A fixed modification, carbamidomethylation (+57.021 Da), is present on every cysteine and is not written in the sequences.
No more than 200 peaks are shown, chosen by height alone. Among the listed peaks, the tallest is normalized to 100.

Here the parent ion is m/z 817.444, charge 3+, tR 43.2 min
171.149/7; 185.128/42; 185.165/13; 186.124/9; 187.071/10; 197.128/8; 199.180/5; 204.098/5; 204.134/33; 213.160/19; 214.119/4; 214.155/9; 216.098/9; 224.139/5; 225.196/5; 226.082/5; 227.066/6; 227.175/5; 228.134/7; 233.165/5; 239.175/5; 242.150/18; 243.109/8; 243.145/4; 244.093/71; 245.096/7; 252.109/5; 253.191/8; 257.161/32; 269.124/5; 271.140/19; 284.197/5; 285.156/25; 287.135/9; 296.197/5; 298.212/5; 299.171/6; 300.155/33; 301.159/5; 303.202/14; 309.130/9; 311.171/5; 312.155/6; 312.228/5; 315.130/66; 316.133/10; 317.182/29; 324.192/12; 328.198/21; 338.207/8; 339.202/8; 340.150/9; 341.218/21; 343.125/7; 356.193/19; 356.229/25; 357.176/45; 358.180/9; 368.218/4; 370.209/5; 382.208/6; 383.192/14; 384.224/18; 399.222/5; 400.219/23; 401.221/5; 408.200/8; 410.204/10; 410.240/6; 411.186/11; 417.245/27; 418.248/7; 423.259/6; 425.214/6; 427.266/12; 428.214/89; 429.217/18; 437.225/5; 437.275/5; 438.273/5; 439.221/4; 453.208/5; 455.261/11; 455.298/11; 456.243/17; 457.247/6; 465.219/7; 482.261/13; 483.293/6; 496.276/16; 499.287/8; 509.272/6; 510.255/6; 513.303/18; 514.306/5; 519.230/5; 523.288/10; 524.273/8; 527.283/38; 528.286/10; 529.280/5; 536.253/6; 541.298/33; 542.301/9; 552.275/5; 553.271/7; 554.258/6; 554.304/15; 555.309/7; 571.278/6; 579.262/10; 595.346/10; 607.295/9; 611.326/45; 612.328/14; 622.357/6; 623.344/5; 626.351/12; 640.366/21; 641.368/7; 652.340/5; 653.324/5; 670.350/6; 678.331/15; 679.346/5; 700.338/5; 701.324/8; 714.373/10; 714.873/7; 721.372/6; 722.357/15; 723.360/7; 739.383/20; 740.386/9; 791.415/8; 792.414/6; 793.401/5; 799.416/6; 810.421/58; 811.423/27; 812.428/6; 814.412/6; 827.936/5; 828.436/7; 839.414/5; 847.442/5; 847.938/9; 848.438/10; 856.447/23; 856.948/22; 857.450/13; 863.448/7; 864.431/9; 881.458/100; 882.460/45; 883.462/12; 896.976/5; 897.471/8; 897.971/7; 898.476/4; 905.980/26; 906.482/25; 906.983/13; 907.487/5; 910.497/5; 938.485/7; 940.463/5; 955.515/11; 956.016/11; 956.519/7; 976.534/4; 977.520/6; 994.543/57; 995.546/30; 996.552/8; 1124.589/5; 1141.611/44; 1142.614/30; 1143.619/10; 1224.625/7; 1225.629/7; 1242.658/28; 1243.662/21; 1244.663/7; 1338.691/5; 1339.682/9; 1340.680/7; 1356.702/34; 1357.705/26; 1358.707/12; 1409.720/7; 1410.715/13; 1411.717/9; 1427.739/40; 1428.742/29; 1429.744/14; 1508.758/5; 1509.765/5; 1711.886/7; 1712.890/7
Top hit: IADQLVVGGGIANTFIAAQGHNVGK
Match confidence: 0.99
Modified residues: none | Formula: C108H176N32O33 | Monoisotopic mass: 2449.3078 Da | Bond coverage: 21 of 24 | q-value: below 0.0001 | Protein: Phosphoglycerate kinase (pgk, B6EMW2)
Assigned peaks: b2 185.128 | internal LV-CO 185.165 | y2-H2O 186.124 | internal AD 187.071 | y2 204.134 | internal LV 213.160 | internal NV 214.119 | internal QL-CO 214.155 | internal NT 216.098 | internal GGI 228.134 | internal QL 242.150 | internal DQ 244.093 | internal DQ 13C 245.096 | internal HN 252.109 | internal ANT-H2O 269.124 | internal AAQ 271.140 | internal GGGI 285.156 | internal ANT 287.135 | internal IAN 299.171 | b3 300.155 | b3 13C 301.159 | y3 303.202 | internal GHN 309.130 | internal LVV 312.228 | internal ADQ 315.130 | internal ADQ 13C 316.133 | internal QLV 341.218 | internal GIAN 356.193 | internal DQL 357.176 | internal DQL 13C 358.180 | internal IAAQ 384.224 | y4-NH3 400.219 | y4-NH3 13C 401.221 | internal GHNV 408.200 | b4-H2O 410.204 | b4-NH3 411.186 | y4 417.245 | y4 13C 418.248 | b4 428.214 | b4 13C 429.217 | internal DQLV 456.243 | internal DQLV 13C 457.247 | a5 513.303 | a5 13C 514.306 | b5-H2O 523.288 | b5-NH3 524.273 | b5 541.298 | b5 13C 542.301 | y5 554.304 | y5 13C 555.309 | y6 611.326 | y6 13C 612.328 | b6-H2O 622.357 | b6-NH3 623.344 | b6 640.366 | b6 13C 641.368 | y14²⁺ 714.373 | y14²⁺ 13C 714.873 | y7-NH3 722.357 | y7-NH3 13C 723.360 | y7 739.383 | y7 13C 740.386 | y8-NH3 793.401 | y8 810.421 | y8 13C 811.423 | y8 13C2 812.428 | y17²⁺ 827.936 | y17²⁺ 13C 828.436 | y18-H2O²⁺ 847.442 | y18-NH3²⁺ 847.938 | y18-NH3²⁺ 13C 848.438 | y18²⁺ 856.447 | y18²⁺ 13C 856.948 | y18²⁺ 13C2 857.450 | y9-NH3 864.431 | y9 881.458 | y9 13C 882.460 | y9 13C2 883.462 | y19-H2O²⁺ 896.976 | y19-NH3²⁺ 897.471 | y19-NH3²⁺ 13C 897.971 | y19-NH3²⁺ 13C2 898.476 | y19²⁺ 905.980 | y19²⁺ 13C 906.482 | y19²⁺ 13C2 906.983 | y19²⁺ 13C3 907.487 | b10 910.497 | y20²⁺ 955.515 | y20²⁺ 13C 956.016 | y20²⁺ 13C2 956.519 | y10-NH3 977.520 | y10 994.543 | y10 13C 995.546 | y10 13C2 996.552 | y11-NH3 1124.589 | y11 1141.611 | y11 13C 1142.614 | y11 13C2 1143.619 | y12 1242.658 | y12 13C 1243.662 | y12 13C2 1244.663 | y13-H2O 1338.691 | y13-NH3 1339.682 | y13-NH3 13C 1340.680 | y13 1356.702 | y13 13C 1357.705 | y13 13C2 1358.707 | y14-H2O 1409.720 | y14-NH3 1410.715 | y14-NH3 13C 1411.717 | y14 1427.739 | y14 13C 1428.742 | y14 13C2 1429.744 | y18 1711.886 | y18 13C 1712.890

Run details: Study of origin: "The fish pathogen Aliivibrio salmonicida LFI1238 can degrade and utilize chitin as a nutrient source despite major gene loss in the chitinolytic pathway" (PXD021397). Taxon: Aliivibrio salmonicida LFI1238. The sample: strain: LFI1238; medium: minimal medium with 1% beta-chitin as sole carbon source; time: mid-exponential phase. The sample was digested using trypsin. Spectra were acquired by HCD fragmentation; the instrument was Q Exactive.